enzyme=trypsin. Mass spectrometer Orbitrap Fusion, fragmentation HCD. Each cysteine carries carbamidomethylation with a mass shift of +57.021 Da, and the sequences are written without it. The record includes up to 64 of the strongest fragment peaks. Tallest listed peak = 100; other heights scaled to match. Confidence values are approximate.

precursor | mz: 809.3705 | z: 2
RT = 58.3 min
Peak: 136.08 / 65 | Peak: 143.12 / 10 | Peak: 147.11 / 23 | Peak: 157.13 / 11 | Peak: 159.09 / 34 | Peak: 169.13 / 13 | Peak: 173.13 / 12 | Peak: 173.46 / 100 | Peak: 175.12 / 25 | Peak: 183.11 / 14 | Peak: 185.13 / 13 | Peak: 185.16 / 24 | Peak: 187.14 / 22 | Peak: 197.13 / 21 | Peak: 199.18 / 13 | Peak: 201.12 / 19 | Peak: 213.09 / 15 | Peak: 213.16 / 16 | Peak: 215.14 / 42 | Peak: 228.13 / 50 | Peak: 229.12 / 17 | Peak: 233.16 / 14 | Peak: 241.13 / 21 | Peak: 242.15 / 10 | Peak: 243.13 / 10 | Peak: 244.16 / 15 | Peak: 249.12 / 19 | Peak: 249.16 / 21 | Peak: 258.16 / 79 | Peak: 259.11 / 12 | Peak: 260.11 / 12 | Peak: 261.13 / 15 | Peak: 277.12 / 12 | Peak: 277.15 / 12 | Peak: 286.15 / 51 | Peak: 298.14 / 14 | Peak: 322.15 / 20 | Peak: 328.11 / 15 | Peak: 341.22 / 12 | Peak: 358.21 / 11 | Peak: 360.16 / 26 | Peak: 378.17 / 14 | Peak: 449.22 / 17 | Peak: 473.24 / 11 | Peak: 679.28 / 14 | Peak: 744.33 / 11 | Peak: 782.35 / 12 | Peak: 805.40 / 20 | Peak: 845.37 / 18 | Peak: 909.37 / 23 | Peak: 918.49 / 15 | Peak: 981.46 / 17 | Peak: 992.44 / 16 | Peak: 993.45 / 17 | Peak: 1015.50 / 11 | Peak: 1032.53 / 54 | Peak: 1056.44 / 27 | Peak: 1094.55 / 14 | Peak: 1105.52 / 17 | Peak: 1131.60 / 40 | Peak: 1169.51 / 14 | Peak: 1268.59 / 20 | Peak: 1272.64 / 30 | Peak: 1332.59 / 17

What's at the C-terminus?
R, that is, arginine.

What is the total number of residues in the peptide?
Number of residues: 13.

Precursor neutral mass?
It comes to 1616.726 Da, via (m/z − 1.00728) × 2.

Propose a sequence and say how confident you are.
WVYLFTEGNADM[+15.9949]R (prob. 99%)

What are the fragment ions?
y1 (175.12); y2 (322.15); y6 (679.28); y8 (909.37); y9 (1056.44); y10 (1169.51); y11 (1332.59); b2 (286.15); b3 (449.22); y7-CH4SO (744.33); y8-CH4SO (845.37); y9-CH4SO (992.44); y10-CH4SO (1105.52); y11-CH4SO (1268.59); a2 (258.16); internal-FTE-H2O (360.16); internal-FTE (378.17); immonium Y (136.08); immonium W (159.09); y9-CH4SO 13C (993.45)

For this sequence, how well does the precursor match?
-1.8 ppm, based on a calculated m/z of 809.3719.